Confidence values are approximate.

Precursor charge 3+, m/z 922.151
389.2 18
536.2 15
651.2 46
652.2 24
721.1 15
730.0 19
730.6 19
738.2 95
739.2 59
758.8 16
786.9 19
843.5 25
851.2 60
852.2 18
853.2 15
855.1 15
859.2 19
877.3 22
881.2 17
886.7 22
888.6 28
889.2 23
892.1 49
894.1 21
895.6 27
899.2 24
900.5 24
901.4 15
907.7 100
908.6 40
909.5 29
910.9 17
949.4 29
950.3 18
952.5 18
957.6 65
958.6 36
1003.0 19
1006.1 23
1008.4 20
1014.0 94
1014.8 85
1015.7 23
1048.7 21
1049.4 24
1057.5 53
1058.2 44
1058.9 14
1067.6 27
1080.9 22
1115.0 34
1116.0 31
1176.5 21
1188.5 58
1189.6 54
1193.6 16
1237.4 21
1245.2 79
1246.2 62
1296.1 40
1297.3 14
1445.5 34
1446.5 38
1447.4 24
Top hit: (+57.02)-LLKPDEAALYTDALNEVISDFITR
Confidence: 60%
Close rivals: LLKPD(+57.02)EAALYTDALNEVISDFITR 5%; LLKPDE(+57.02)AALYTDALNEVISDFITR 5%
The fragments leave the site open.
Observed mass: 2763.431 Da
Assigned peaks (first sequence): 389.2 = y3; 536.2 = y4; 651.2 = y5; 652.2 = y5 isotope; 730.0 = b13^2; 738.2 = y6; 739.2 = y6 isotope; 786.9 = b14^2; 843.5 = b15^2; 851.2 = y7; 852.2 = y7 isotope; 877.3 = b8-18; 895.6 = b8; 907.7 = b16^2; 957.6 = b17^2; 1008.4 = b9; 1014.0 = b18^2; 1057.5 = b19^2; 1115.0 = b20^2; 1176.5 = y10-17; 1188.5 = b21^2; 1193.6 = y10; 1245.2 = b22^2; 1296.1 = b23^2

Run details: Recorded for this sample: material: liver. The peptides come from proteins digested with trypsin. Fragmentation by CID. Fragment tolerance: 0.5 m/z.